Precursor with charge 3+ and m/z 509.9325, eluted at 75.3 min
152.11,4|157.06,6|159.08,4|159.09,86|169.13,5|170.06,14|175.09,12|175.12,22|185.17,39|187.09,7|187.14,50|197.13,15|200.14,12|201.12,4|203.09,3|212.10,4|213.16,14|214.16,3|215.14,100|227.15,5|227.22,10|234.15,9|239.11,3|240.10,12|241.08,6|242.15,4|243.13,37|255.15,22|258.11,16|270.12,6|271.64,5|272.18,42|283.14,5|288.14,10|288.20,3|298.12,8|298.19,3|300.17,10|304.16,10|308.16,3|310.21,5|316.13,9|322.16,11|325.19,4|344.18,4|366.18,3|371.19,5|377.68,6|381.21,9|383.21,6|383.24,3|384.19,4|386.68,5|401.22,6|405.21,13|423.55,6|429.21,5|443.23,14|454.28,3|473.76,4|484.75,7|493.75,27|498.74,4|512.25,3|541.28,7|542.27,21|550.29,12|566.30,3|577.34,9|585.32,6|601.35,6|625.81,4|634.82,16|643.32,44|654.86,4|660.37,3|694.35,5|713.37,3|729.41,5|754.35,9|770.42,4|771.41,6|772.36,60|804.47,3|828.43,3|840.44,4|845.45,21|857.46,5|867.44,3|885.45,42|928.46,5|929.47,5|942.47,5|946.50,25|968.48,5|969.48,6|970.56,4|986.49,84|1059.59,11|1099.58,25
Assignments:
y1	175.12
y2	304.16
y3	405.21
y4	542.27
y4++	271.64
y5	643.32
y5++	322.16
y6	772.36
y6++	386.68
y7	885.45
y7++	443.23
y8	986.49
y8++	493.75
y9	1099.58
y9++	550.29
b2	243.13
b3	429.21
y6-H2O	754.35
y6-H2O++	377.68
y7-H2O	867.44
y8-H2O	968.48
y8-NH3	969.48
y8-H2O++	484.75
y9-H2O++	541.28
y10-NH3++	634.82
a2	215.14
a3	401.22
int(TH)	239.11
int(WL-CO)	272.18
int(EW-CO)	288.14
int(EW-H2O)	298.12
int(WL)	300.17
int(EW)	316.13
int(TLE)	344.18
W immonium	159.09
Best candidate: LEWLTLETHTER
Estimated confidence: 99%
Precursor mass error: +1.8 ppm | Matched intensity: 61% | Source protein: Extended synaptotagmin-1 isoform X1 (esyt1b, A0A8N7T8M6) | Precursor neutral mass: 1526.776 Da

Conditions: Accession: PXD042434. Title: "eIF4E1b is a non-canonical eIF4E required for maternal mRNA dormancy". The sample was obtained from Danio rerio. Anti-GFP agarose immunoprecipitation from oocyte or embryo lysates, on-bead tryptic digestion; nanoLC (PepMap C18, 120 min gradient) on Orbitrap Exploris 480 or Orbitrap Eclipse with FAIMS, data-dependent acquisition. Protease for the digest: trypsin. Fragmentation technique: HCD.